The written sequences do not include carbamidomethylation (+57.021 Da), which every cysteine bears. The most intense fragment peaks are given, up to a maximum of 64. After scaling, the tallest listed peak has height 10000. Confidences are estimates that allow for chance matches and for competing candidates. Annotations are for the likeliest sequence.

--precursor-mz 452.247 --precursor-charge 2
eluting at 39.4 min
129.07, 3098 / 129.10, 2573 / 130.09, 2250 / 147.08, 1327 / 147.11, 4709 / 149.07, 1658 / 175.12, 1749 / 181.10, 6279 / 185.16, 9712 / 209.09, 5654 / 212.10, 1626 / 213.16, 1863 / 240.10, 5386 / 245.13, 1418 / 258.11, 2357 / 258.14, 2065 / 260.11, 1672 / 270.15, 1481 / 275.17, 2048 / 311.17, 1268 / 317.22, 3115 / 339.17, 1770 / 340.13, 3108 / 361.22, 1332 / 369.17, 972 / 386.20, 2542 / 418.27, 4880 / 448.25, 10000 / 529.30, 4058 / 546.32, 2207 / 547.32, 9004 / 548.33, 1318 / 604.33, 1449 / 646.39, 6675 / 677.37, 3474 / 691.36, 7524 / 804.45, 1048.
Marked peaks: y_1 = 175.12; b_2-H2O = 240.10; y_2-NH3 = 245.13; b_2 = 258.11; b_3-H2O = 339.17; y_3 = 361.22; y_4 = 448.25; y_5 = 547.32; y_6 = 646.39
Peptide candidates: {"EQVVSVSR": "confident, 99%"}
PTMs: none; Bond coverage: 5 of 7; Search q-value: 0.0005; Protein's organism: Rattus norvegicus; Measured neutral mass: 902.479 Da; Order not shown by the fragments: E1-Q2, V6-S7

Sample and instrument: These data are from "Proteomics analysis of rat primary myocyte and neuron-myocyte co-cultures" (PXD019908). Organism(s): Rattus norvegicus. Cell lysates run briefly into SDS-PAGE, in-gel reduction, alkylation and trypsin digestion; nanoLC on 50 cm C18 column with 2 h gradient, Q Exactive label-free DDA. The peptides come from proteins digested with trypsin. Run on Q Exactive.